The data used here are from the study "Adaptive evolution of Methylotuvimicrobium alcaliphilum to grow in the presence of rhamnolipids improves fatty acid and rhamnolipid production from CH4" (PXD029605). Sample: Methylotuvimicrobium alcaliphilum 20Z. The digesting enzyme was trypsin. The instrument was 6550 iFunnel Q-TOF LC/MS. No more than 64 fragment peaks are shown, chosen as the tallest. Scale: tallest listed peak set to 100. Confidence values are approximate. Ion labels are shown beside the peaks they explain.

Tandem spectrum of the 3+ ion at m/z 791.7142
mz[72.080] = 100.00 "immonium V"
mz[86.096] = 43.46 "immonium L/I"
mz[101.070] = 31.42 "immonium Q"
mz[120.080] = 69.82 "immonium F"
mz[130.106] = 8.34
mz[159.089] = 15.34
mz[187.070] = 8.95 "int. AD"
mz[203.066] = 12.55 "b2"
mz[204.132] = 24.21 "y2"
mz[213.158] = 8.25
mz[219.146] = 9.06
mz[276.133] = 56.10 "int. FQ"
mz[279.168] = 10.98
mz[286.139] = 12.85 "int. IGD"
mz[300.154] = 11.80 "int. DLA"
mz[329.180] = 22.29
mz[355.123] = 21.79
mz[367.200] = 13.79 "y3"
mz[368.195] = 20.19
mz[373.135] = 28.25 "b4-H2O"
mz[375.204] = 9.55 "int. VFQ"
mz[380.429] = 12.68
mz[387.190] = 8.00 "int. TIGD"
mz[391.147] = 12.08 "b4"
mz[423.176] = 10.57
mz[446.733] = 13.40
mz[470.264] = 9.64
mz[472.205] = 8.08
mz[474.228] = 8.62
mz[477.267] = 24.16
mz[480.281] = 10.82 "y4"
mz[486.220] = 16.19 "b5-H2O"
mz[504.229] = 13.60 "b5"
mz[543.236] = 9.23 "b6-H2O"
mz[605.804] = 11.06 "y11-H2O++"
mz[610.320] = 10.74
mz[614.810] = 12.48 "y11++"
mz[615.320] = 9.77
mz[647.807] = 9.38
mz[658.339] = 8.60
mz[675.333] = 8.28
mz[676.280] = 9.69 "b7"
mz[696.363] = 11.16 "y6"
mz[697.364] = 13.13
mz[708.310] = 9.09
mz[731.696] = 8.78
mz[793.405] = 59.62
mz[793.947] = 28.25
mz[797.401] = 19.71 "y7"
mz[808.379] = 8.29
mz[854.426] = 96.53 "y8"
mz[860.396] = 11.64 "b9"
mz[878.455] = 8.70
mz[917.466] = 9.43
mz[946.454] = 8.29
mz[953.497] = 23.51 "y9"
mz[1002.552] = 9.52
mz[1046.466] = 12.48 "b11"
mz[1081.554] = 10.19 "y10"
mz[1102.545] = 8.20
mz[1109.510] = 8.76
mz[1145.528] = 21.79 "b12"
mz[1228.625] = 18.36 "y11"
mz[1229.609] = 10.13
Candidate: SDSTIGDLADAVFQVGTSELYGK 0.99
Formula: C103H161N25O39; Theoretical neutral mass: 2372.1384 Da; Precursor error: -7.4 ppm; Share of listed intensity explained: 63%; Source protein: 3-hexulose-6-phosphate isomerase (hpi1, G4T0K4); Residues: 111-133; Order taken from the database: S1-D2, S3-T4, G6-D7, L8-A9, D10-A11, S18-E19, G22-K23